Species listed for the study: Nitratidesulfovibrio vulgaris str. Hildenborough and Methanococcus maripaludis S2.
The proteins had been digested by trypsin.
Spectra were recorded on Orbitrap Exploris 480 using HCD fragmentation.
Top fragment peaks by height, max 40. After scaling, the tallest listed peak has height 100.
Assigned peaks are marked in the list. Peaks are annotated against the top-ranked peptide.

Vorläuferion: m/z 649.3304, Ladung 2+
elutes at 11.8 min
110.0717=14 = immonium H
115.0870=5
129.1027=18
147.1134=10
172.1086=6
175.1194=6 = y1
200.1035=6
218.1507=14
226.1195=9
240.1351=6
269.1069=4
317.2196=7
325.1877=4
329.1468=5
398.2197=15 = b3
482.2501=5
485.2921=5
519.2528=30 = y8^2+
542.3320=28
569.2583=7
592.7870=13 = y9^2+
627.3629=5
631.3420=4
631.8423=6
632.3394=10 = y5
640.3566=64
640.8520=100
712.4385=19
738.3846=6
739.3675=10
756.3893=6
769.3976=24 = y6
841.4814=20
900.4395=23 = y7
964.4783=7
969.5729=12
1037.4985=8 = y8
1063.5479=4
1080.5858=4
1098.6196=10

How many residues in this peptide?
10 residues long.

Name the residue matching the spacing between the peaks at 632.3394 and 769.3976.
With a residue mass of 137.0589, histidine (H) matches the gap of 137.0582.

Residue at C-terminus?
R, arginine.

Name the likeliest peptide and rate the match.
IFHMHEQTVR
Estimated confidence: very strong
Also possible: none close
Probably co-isolated: QAEKEGLPQVAK, charge 2, m/z 649.36; its peaks: 147.1134 y1 | 200.1035 b2 | 218.1507 y2 | 317.2196 y3 | 329.1468 b3 | 542.3320 y5 | 712.4385 y7 | 756.3893 b7 | 841.4814 y8 | 969.5729 y9 | 1098.6196 y10